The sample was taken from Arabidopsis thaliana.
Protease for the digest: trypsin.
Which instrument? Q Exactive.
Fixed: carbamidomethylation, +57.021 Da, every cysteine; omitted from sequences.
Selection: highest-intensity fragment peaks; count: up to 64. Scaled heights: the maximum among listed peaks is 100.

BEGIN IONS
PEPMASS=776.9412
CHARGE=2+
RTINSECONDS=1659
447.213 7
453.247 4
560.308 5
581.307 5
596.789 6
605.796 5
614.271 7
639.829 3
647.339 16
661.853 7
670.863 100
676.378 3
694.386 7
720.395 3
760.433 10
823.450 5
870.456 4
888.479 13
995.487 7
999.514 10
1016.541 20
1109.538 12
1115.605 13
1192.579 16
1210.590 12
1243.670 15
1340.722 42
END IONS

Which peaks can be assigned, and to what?
447.213 y_4, 560.308 y_5 +L, 647.339 y_6 +S, 760.433 y_7 +I, 888.479 y_8 +Q, 1016.541 y_9 +Q, 1115.605 y_10 +V, 1243.670 y_12 +GA, 1340.722 y_13 +P, 670.863 y_13^2+, 720.395 y_14^2+ +V, 870.456 y_8-H2O, 999.514 y_9-NH3, 661.853 y_13-H2O^2+, 453.247 internal PGAVQ, 581.307 internal PGAVQQ

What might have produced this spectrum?
- IVPGAVQQISLGNEK (prob. 0.99)

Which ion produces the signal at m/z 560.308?
Assignment for m/z 560.308: y_5, i.e. the last 5 residues (LGNEK), charge 1+.

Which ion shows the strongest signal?
It is y_13^2+ at m/z 670.863: the last 13 residues (PGAVQQISLGNEK), charge 2+.